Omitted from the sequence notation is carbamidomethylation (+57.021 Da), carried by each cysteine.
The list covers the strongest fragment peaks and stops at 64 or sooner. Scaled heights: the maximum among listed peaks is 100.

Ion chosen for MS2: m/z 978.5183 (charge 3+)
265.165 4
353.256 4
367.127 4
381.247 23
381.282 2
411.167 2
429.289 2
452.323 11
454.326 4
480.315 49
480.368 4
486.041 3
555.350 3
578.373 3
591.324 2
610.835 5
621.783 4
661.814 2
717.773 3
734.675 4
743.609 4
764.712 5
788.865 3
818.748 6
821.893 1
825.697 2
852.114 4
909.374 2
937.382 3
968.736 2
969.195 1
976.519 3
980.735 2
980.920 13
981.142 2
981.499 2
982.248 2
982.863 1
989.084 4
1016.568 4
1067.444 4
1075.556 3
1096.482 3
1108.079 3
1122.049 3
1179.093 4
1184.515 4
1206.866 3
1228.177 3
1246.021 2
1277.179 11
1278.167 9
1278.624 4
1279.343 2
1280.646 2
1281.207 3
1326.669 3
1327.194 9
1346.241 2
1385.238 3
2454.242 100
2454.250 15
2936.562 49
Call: APLVVPPDYALRPPAPGEPRPQELQPE (prob. 60%)
Peaks accounted for:
a4: 353.256
b4: 381.247
a5: 452.323
b5: 480.315
y9-H2O: 1075.556
y20-NH3(2+): 1122.049
y21(2+): 1179.093
y23(2+): 1277.179
b24(2+): 1281.207
y24(2+): 1326.669
b26-NH3(2+): 1385.238
y22: 2454.242

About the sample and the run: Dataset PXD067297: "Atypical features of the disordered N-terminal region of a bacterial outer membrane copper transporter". The sample under study is from Caulobacter vibrioides NA1000. Experimental condition: strain: NA1000; medium: PYE. Proteins were subjected to digestion with trypsin. Spectrometer: timsTOF Pro.